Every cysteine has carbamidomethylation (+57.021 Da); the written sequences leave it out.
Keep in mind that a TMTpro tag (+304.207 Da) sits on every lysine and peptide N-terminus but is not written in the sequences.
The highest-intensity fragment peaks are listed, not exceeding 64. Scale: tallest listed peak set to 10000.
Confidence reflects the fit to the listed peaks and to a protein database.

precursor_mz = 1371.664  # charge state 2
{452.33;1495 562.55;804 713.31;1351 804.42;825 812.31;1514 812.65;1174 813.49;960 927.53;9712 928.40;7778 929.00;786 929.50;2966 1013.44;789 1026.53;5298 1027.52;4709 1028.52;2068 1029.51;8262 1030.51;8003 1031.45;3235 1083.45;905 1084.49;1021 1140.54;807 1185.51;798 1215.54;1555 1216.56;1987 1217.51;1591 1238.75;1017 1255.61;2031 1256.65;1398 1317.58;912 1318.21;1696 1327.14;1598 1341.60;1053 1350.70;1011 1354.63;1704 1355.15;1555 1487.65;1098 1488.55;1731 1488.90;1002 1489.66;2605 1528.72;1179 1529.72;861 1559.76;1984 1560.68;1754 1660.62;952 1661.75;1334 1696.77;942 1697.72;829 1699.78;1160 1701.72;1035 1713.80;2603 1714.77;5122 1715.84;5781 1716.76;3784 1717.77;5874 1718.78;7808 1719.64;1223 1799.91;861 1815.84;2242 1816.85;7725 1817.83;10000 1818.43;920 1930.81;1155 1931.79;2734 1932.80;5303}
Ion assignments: {"b5": 927.53, "y9": 1029.51, "b6": 1026.53, "y17": 1716.76, "b14": 1713.80, "y18": 1815.84, "b9": 1255.61, "y11": 1215.54, "b4": 812.31, "b1": 452.33, "b9 isotope": 1256.65, "b3": 713.31, "y17-NH3": 1699.78, "y19": 1930.81, "y14": 1487.65, "a10": 1341.60, "b14-NH3": 1696.77, "b7": 1083.45, "b14-NH3 isotope": 1697.72, "y7": 804.42, "y10-H2O": 1140.54}
Best match: FCTVDVGTANGTGEPQEIVCGAR, probability 99%
PTMs: only the fixed ones; Calculated mass: 2741.3074 Da; Intensity explained: 30%; Precursor neutral mass: 2741.313 Da; Order not shown by the fragments: C2-T3, T8-A9, N10-T12, G13-E14, P15-Q16, E17-R23

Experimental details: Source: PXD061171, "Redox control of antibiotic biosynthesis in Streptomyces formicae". Sampled organism(s): Streptomyces formicae. Sample conditions: material: whole-cell biomass; medium: SFM agar; time: 5 days growth. Digestion: trypsin. The spectra come from Orbitrap Eclipse, and fragmentation was by CID. MS2 resolution: low (0.5 m/z tolerance).